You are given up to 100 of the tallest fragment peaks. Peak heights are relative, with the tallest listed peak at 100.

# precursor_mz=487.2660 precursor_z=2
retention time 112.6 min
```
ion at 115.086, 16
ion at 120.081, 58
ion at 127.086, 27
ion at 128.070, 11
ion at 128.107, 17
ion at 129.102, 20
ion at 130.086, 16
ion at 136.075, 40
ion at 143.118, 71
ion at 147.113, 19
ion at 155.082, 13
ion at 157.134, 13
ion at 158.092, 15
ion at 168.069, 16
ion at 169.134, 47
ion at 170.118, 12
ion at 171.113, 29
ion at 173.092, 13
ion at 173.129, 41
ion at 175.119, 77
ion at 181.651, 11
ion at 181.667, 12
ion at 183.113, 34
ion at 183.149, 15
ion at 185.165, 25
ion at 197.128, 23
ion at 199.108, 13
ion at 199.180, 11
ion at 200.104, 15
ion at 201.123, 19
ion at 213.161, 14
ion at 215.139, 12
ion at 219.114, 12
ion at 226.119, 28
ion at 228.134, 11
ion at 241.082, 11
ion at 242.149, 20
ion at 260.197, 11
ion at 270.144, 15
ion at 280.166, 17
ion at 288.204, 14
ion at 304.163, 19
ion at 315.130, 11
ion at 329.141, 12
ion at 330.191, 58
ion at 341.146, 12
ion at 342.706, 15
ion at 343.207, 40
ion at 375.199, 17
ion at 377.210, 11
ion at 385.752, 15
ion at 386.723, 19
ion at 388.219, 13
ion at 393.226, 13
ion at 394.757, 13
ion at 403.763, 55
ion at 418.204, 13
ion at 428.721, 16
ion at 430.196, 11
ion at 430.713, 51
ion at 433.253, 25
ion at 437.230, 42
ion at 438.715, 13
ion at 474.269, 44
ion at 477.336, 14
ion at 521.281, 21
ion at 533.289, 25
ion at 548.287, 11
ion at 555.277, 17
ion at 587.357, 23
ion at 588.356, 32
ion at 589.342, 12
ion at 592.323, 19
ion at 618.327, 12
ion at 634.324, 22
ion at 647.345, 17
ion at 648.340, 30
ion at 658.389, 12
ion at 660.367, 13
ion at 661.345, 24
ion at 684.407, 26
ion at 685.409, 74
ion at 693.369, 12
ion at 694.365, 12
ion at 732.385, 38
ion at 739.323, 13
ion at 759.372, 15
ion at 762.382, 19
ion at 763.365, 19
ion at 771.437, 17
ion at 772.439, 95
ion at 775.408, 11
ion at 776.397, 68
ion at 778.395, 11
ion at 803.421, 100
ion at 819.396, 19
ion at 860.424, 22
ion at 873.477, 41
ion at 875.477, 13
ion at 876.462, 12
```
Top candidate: AVAAQNMLR
Probability: 0.99
Other candidates: -
Modifications: none | Bonds covered: 6 of 8 | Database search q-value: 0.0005 | Protein's organism: Mycobacterium tuberculosis | Observed mass: 972.517 Da | Stretches of unproven order: A1-V2, N6-M7
Identified fragments: 175.119 -> y1, 288.204 -> y2, 533.289 -> y4, 661.345 -> y5, 732.385 -> y6, 803.421 -> y7, 171.113 -> b2, 242.149 -> b3, 158.092 -> y1-NH3, 143.118 -> a2
Likely also present: VTSPLVAER/2 at m/z 486.28, with 201.123 -> b2, 304.163 -> y2, 375.199 -> y3, 474.269 -> y4, 684.407 -> y6, 771.437 -> y7

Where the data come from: organism=Mycobacterium tuberculosis H37Rv. Digest: trypsin. The mass spectrometer used for acquisition was Orbitrap Eclipse.